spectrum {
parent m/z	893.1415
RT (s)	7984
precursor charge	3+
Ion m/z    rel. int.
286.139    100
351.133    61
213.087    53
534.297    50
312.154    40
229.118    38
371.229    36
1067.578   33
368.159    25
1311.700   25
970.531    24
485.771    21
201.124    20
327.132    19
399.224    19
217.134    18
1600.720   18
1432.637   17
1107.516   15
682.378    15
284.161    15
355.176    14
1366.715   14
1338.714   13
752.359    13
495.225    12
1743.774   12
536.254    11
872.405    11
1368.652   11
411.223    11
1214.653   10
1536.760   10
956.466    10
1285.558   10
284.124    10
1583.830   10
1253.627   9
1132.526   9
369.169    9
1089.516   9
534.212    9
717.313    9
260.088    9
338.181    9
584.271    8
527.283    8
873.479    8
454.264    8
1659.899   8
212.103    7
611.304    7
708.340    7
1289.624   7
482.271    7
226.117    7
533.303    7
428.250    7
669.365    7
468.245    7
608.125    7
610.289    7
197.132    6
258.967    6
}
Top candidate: AEPASGGRPISMVLPFPPGGSVDIVAR
Probability correct: 60%
Precursor neutral mass: 2676.403 Da
Annotated peaks: internal PGG = 212.10; internal DIVA = 399.22; y10^2+ = 485.77; b6-H2O = 495.23; y11^2+ = 534.30; b8-H2O = 708.34; y9 = 873.48; y10 = 970.53; y11 = 1067.58; y12 = 1214.65; b13 = 1253.63; y13 = 1311.70; a14 = 1338.71; b14 = 1366.72

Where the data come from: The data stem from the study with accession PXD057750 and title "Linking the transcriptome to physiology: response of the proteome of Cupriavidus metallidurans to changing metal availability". Sample: Cupriavidus metallidurans CH34. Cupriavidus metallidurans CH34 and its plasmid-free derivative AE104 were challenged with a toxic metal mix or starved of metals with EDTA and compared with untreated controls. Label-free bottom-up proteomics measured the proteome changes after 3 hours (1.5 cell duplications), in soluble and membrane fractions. Sample details: medium: Tris-buffered mineral salt medium with sodium gluconate. enzyme=trypsin. How were the spectra acquired? On Orbitrap Exploris 480, using HCD.